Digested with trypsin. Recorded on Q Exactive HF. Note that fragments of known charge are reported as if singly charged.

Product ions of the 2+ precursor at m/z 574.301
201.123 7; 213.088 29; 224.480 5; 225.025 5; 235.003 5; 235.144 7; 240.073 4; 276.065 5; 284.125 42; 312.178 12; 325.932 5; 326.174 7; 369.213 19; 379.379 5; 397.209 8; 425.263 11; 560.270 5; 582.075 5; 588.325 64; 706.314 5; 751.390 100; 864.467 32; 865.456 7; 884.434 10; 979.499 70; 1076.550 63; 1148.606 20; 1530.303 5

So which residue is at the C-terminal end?
It is arginine (R).

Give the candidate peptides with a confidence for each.
APDLYYLHR
Confidence: confident
Other possibilities: nothing close

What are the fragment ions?
y2 at 312.18 | y3 at 425.26 | y4 at 588.33 | y5 at 751.39 | y6 at 864.47 | y7 at 979.50 | y8 at 1076.55 | b3 at 284.13 | b4 at 397.21 | b5 at 560.27 | a4 at 369.21 | int. PD at 213.09